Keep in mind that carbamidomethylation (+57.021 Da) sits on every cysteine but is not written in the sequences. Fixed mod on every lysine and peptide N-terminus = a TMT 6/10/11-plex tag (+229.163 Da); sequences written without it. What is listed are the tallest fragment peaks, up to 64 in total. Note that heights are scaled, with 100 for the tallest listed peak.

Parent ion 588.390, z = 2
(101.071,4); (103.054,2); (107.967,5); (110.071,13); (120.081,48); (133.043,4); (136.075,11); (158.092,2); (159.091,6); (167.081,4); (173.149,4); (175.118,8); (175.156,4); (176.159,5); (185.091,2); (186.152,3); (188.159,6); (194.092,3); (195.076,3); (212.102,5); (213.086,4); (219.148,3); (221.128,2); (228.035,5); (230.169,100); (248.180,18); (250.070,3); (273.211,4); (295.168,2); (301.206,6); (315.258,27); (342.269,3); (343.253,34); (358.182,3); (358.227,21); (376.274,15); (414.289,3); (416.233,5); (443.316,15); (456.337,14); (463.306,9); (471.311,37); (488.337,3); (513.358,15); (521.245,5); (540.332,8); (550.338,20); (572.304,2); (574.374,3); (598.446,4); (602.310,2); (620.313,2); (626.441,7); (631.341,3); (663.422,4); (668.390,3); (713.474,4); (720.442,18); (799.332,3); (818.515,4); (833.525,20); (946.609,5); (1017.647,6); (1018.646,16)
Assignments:
376.27	y1 +K
463.31	y2 +S
550.34	y3 +S
663.42	y4 +I
720.44	y5 +G
833.53	y6 +L
343.25	b1 +I
456.34	b2 +L
513.36	b3 +G
626.44	b4 +I
713.47	b5 +S
315.26	a1
598.45	a4
230.17	intact tag
What it could be:
1. ILGISSK | fairly high
Modifications: only the fixed ones
Calculated monoisotopic mass: 1174.7691 Da
Residues whose order the peaks leave open: none

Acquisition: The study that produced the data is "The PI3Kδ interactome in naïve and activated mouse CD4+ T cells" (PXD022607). The sample was sourced from Mus musculus. The sample: material: CD4+ T cell blasts; extract: streptavidin affinity purification; mixed: p110δ-AviTag vs control pull-down, unstimulated vs TCR-stimulated. Cleaved with trypsin. MS instrument: Q Exactive Plus | fragmentation: HCD.